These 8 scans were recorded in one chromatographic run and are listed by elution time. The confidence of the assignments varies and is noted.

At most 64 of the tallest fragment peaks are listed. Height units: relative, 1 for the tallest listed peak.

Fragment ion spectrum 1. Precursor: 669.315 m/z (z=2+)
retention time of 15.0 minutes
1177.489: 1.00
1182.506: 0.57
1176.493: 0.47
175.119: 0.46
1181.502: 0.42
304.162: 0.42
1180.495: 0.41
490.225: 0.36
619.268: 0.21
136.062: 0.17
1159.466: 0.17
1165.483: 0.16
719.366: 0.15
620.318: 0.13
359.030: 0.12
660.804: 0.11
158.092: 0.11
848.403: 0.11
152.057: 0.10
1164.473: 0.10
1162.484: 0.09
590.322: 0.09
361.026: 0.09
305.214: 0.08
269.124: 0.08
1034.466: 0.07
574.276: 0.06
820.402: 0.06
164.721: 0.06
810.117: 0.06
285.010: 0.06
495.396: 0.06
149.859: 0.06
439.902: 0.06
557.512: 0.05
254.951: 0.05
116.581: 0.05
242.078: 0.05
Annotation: y_1 +R (175.12) | y_2 +E (304.16) | y_4 +GE (490.23) | y_5 +E (619.27) | b_3 +(+304.21)-NGN (590.32) | b_4 +E (719.37) | b_5 +E (848.40) | b_7 +GE (1034.47) | y_1-NH3 (158.09) | precursor-NH3++ (660.80) | cleaved tag (305.21)
Top candidate: (+304.21)-NGNEEGEER
Confidence: 99%
Could also be: nothing close

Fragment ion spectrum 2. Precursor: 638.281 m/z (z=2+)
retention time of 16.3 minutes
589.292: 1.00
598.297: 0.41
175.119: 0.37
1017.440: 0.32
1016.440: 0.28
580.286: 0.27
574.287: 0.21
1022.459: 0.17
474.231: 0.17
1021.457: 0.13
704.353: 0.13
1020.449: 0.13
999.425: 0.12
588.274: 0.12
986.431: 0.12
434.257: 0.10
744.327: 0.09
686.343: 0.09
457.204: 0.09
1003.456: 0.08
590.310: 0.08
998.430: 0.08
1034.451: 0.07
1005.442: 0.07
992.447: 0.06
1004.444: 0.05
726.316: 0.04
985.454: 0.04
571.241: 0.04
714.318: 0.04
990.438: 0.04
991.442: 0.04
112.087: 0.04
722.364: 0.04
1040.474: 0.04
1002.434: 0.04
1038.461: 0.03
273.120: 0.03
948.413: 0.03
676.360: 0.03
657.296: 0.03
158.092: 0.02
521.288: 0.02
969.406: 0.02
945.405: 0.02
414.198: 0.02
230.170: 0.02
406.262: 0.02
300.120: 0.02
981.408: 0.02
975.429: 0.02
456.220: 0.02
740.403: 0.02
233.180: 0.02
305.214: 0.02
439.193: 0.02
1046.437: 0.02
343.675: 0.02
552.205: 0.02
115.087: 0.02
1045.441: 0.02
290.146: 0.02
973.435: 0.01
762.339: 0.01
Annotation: y_1 +R (175.12) | y_2 +D (290.15) | y_4 +PS (474.23) | y_5 +N (588.27) | b_1 +(+304.21)-E (434.26) | b_2 +S (521.29) | y_1-NH3 (158.09) | y_2-NH3 (273.12) | y_4-H2O (456.22) | y_4-NH3 (457.20) | y_5-NH3 (571.24) | y_6-H3PO4 (657.30) | y_7-H3PO4 (744.33) | b_3-H3PO4 (590.31) | b_4-H3PO4 (704.35) | a_1 (406.26) | precursor-H3PO4++ (589.29) | int PSD (300.12) | immonium R-NH3 (112.09) | cleaved tag (305.21)
Top candidate: (+304.21)-ESS(+79.97)NPSDR
Confidence: 98%
Could also be: nothing close

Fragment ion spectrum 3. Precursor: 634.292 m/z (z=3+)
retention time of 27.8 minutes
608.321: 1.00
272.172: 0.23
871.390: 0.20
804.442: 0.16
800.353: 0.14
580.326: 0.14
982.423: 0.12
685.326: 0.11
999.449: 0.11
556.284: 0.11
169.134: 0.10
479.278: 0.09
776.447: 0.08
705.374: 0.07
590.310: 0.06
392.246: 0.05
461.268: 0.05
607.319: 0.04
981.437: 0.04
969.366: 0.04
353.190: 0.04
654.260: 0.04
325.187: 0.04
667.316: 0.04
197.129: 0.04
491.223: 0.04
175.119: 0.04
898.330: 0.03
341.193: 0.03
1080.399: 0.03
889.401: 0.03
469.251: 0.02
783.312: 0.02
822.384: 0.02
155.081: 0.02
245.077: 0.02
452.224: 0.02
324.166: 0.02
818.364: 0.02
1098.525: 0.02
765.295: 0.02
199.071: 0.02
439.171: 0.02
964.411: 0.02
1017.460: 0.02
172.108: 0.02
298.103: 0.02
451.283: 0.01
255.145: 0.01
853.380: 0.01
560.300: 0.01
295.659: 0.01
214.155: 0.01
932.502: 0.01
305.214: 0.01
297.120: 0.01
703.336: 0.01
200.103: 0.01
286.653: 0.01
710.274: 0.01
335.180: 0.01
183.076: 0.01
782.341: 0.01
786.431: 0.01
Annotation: y_1 +R (175.12) | y_2 +P (272.17) | y_3 +S(+79.97) (439.17) | y_5 +SQ (654.26) | y_7 +DE (898.33) | y_8 +A (969.37) | b_1 +(+304.21)-S (392.25) | b_2 +S (479.28) | b_3 +E (608.32) | b_4 +P (705.37) | b_5 +V (804.44) | b_6 +Q (932.50) | y_2-NH3 (255.15) | y_3-H3PO4 (341.19) | y_4-H3PO4 (469.25) | y_5-H3PO4 (556.28) | y_6-H3PO4 (685.33) | y_6-H2O (765.30) | y_7-H3PO4 (800.35) | y_8-H3PO4 (871.39) | y_9-H3PO4 (999.45) | y_9-NH3 (1080.40) | y_10-H3PO4 (1098.53) | b_2-H2O (461.27) | b_3-H2O (590.31) | b_5-H2O (786.43) | a_2 (451.28) | a_3 (580.33) | a_5 (776.45) | int PV-CO (169.13) | int QA-CO (172.11) | int PV (197.13) | int QA (200.10) | int DE (245.08) | int PVQ (325.19) | cleaved tag (305.21)
Top candidate: (+304.21)-SSEPVQADESQS(+79.97)PR
Confidence: 99%
Could also be: nothing close

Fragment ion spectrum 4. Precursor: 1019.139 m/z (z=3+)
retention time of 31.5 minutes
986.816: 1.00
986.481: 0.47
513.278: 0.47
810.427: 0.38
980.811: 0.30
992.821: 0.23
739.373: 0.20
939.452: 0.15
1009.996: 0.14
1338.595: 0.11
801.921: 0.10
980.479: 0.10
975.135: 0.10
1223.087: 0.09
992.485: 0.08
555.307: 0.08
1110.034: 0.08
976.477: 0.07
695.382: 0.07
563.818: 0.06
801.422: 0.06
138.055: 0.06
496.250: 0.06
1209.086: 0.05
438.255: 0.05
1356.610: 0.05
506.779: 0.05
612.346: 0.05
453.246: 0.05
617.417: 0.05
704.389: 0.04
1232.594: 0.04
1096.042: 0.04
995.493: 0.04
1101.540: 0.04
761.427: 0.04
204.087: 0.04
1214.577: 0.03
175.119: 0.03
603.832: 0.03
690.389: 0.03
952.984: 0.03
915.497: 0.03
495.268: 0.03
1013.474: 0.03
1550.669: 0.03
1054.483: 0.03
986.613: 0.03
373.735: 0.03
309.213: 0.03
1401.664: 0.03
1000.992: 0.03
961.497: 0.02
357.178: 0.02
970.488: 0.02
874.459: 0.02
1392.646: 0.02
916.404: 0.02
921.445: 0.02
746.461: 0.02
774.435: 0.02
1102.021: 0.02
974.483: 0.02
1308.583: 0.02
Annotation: y_1 +R (175.12) | y_5 (513.28) | y_7 +PE (739.37) | y_9 +AE (939.45) | y_10 +D (1054.48) | b_2 +(+304.21)-RR (617.42) | b_2++ (309.21) | b_3 +E (746.46) | b_3++ (373.74) | b_4++ +E (438.26) | b_7++ +GPP (563.82) | b_8++ +P (612.35) | b_10++ +PS (704.39) | b_12++ +PD (810.43) | b_14++ +GA (874.46) | y_5-H2O (495.27) | y_5-NH3 (496.25) | y_9-H2O (921.45) | y_14-H3PO4 (1338.60) | y_16-H3PO4 (1550.67) | y_19-H3PO4++ (916.40) | b_5-NH3 (915.50) | b_6-NH3++ (506.78) | b_7-NH3++ (555.31) | b_8-NH3++ (603.83) | b_10-H2O++ (695.38) | b_12-H2O++ (801.42) | b_12-NH3++ (801.92) | b_17-H3PO4++ (1010.00) | b_19-H3PO4++ (1110.03) | b_21-H3PO4++ (1223.09) | precursor-H3PO4+++ (986.48) | precursor-NH3+++ (1013.47) | precursor-H3PO4+++ isotope (986.82)
Top candidate: (+304.21)-RREEGPPPPSPDGASS(+79.97)DAEPEPPSGR
Confidence: 55%
Could also be: (+304.21)-RREEGPPPPSPDGAS(+79.97)SDAEPEPPSGR - 40%
Positional isomers that this scan does not fully resolve.

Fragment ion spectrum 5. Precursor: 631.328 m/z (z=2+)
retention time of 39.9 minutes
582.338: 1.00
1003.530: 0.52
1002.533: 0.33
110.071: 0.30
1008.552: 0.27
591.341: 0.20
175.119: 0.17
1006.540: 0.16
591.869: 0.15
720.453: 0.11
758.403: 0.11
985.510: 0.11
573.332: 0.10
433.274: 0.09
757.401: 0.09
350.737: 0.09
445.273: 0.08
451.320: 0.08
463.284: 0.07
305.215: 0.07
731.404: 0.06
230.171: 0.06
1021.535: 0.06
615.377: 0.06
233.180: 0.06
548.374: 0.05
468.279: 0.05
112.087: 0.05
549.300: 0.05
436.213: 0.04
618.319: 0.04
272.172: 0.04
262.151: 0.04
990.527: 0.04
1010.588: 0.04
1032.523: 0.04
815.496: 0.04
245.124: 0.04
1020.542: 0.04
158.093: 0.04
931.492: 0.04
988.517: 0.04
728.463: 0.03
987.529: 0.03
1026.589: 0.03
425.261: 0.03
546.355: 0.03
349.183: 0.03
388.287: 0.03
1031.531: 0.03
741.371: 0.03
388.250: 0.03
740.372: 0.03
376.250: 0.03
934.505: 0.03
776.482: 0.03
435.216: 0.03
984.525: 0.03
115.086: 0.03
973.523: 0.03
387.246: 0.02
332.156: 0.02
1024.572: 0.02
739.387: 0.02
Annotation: y_1 +R (175.12) | y_2 +S (262.15) | y_3 +S (349.18) | y_4 +S (436.21) | y_5 +L (549.30) | b_1 +(+304.21)-Q (433.27) | b_2 +L (546.36) | y_1-NH3 (158.09) | y_2-NH3 (245.12) | y_3-NH3 (332.16) | y_6-H3PO4 (618.32) | y_7-H3PO4 (731.40) | b_3-H3PO4 (615.38) | b_4-H3PO4 (728.46) | b_5-H3PO4 (815.50) | precursor-H3PO4++ (582.34) | immonium R-NH3 (112.09) | cleaved tag (305.22)
Top candidate: (+304.21)-QLS(+79.97)LSSSR
Confidence: 99%
Could also be: nothing close

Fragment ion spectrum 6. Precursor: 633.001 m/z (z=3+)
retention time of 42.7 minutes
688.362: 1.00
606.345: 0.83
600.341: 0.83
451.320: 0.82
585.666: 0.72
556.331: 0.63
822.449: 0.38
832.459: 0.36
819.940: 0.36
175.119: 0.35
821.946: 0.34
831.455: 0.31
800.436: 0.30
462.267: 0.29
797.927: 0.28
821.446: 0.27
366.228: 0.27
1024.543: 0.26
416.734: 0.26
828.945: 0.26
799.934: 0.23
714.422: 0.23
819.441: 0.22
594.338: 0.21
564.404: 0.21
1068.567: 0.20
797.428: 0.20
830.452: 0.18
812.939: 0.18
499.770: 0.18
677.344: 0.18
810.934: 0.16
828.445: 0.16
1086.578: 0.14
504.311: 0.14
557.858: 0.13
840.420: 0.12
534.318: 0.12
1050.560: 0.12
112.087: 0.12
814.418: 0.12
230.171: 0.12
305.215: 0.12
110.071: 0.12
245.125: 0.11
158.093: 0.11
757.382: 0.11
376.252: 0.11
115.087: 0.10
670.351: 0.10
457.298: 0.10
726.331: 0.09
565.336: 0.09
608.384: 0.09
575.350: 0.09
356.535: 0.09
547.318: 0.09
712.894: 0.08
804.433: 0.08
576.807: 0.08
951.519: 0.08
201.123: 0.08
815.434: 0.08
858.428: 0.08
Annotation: y_1 +R (175.12) | y_4 +SLS (462.27) | y_6 +PE (688.36) | b_1 +(+304.21)-A (376.25) | b_3 +AG (504.31) | b_4 +A (575.35) | b_5++ +R (366.23) | y_1-NH3 (158.09) | y_2-NH3 (245.13) | y_6-H2O (670.35) | y_7-H3PO4 (757.38) | y_8-H3PO4 (858.43) | y_10-H3PO4 (1068.57) | b_5-NH3 (714.42) | b_9-H3PO4++ (556.33) | b_12-H3PO4++ (712.89) | precursor-H3PO4+++ (600.34) | immonium R-NH3 (112.09) | cleaved tag (305.22)
Top candidate: (+304.21)-AAGARPLTS(+79.97)PESLSR
Confidence: 98%
Could also be: nothing close

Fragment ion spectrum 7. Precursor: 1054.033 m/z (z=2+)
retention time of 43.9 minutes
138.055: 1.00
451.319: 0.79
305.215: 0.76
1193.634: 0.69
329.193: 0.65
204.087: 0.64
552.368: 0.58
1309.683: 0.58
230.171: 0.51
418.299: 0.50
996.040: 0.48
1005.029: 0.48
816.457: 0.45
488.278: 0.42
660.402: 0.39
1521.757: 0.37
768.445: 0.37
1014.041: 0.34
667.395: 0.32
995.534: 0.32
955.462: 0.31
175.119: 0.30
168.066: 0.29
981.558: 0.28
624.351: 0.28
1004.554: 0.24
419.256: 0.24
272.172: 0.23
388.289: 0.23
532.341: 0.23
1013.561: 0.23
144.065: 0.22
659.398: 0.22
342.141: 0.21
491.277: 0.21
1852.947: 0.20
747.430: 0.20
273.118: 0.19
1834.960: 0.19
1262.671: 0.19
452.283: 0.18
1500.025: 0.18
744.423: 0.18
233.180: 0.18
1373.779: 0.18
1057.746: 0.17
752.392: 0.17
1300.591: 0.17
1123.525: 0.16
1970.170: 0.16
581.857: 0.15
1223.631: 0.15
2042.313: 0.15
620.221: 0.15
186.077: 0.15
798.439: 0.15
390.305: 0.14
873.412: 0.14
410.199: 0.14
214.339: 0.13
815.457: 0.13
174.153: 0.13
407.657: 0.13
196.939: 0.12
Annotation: y_1 +K(+304.21) (451.32) | y_2 +T (552.37) | y_3 +D (667.40) | y_4 +T (768.45) | y_6 +NV (981.56) | y_6++ (491.28) | y_8 +PD (1193.63) | b_1 +(+304.21)-L (418.30) | b_2 +N (532.34) | b_3 +Q (660.40) | b_4 +S (747.43) | y_9-H3PO4 (1262.67) | b_5-H3PO4 (816.46) | a_1 (390.31) | precursor-H3PO4++ (1005.03) | cleaved tag (305.22)
Top candidate: (+304.21)-LNQSS(+79.97)PDNVTDTK(+304.21)
Confidence: 99%
Could also be: nothing close

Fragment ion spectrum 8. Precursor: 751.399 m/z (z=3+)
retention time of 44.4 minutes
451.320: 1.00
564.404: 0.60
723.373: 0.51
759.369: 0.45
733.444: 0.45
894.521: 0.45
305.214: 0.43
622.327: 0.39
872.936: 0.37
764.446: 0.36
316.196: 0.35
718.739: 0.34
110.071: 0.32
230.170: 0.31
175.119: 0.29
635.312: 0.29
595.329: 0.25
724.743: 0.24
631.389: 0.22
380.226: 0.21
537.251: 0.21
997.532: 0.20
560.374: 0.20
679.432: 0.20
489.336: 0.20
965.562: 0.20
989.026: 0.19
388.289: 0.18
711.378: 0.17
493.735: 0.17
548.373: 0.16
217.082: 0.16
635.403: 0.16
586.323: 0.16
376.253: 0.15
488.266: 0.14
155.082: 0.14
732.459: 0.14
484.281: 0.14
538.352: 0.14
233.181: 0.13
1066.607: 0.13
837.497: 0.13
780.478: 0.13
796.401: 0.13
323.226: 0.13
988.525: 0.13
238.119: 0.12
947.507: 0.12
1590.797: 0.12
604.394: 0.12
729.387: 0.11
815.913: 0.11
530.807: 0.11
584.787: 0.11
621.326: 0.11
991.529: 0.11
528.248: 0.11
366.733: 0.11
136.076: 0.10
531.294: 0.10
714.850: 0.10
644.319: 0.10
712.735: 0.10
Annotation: y_1 +K(+304.21) (451.32) | y_2 +L (564.40) | y_3 +D (679.43) | y_4 +T (780.48) | y_5 +G (837.50) | y_6 +G (894.52) | y_7 +A (965.56) | y_8 +T (1066.61) | b_5++ (493.74) | b_6++ +S (537.25) | b_8++ +LT (644.32) | b_3-H3PO4 (631.39) | b_3-H3PO4++ (316.20) | b_4-H3PO4++ (380.23) | b_6-H3PO4++ (488.27) | b_6-H2O++ (528.25) | b_7-H2O++ (584.79) | b_8-H3PO4++ (595.33) | b_8-H2O++ (635.31) | b_13-H3PO4 (1590.80) | precursor-H3PO4+++ (718.74) | cleaved tag (305.21)
Top candidate: (+304.21)-RST(+79.97)QESLTAGGTDLK(+304.21)
Confidence: 60%
Could also be: (+304.21)-RS(+79.97)TQESLTAGGTDLK(+304.21) - 35%
Positional isomers that this scan does not fully resolve.

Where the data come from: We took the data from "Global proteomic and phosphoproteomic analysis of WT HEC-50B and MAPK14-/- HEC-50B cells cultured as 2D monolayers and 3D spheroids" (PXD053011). The sample was sourced from Homo sapiens. Recorded for this sample: strain: HEC-50B; material: cells; time: 12 days culture; extract: phosphopeptides (Fe-NTA enrichment); mixed conditions: wild type and MAPK14 knockout, 2D monolayer and 3D spheroid; fraction: 2. Proteolysis was carried out with trypsin. Setup: Orbitrap Exploris 480, HCD.